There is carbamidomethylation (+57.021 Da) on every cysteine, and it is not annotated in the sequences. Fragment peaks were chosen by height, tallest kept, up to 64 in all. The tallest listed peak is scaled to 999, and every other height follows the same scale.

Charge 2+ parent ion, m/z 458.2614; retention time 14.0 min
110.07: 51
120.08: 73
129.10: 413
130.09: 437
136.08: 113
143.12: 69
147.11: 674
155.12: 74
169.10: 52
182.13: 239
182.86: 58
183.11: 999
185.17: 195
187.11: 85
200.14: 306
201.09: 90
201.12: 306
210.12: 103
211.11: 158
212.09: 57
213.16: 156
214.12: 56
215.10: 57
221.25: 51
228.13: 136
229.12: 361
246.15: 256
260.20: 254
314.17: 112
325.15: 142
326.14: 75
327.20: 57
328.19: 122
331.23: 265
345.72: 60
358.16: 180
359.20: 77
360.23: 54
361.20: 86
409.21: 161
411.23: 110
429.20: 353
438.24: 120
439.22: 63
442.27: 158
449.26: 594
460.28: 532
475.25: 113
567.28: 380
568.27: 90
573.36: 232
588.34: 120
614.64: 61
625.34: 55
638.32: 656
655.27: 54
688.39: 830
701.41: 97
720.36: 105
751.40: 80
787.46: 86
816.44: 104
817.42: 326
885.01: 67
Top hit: QVDIEAIK
Probability: 0.99
Other candidates: none in contention
Chemical formula: C40H70N10O14
Theoretical neutral mass: 914.5073 Da
Error: +1.0 ppm
Matched intensity: 66%
Backbone bonds with an ion: 7 of 7
From protein: Heat shock protein 104 (HSP104, P31539)
Location: 134-141
Taxon: Saccharomyces cerevisiae
Precursor neutral mass: 914.508 Da
Order not fixed by the main ion series: none
Peak identities: 129.10 = y1-H2O, 130.09 = y1-NH3, 147.11 = y1, 187.11 = int(VD-CO), 200.14 = a2, 201.09 = int(EA), 201.12 = int(DI-CO), 210.12 = b2-H2O, 211.11 = b2-NH3, 215.10 = int(VD), 228.13 = b2, 229.12 = int(DI), 260.20 = y2, 314.17 = int(IEA), 325.15 = b3-H2O, 326.14 = b3-NH3, 328.19 = int(VDI), 331.23 = y3, 358.16 = int(DIE), 429.20 = int(DIEA), 438.24 = b4-H2O, 439.22 = b4-NH3, 442.27 = y4-H2O, 449.26 = p-H2O²⁺, 460.28 = y4, 567.28 = b5-H2O, 573.36 = y5, 638.32 = b6-H2O, 688.39 = y6, 751.40 = b7-H2O, 787.46 = y7

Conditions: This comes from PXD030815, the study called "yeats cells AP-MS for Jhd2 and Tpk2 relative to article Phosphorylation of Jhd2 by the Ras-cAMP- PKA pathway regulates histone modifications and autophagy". Sample organism: Saccharomyces cerevisiae. Conditions of this sample: material: affinity-purified protein complexes from cell lysate; medium: YPD rich medium; time: grown to OD600 1.0; extract: anti-FLAG or IgG bead affinity purification, on-bead trypsin digest. Protein digestion was performed with trypsin. Tandem mass spectra were obtained on Q Exactive HF by means of HCD fragmentation.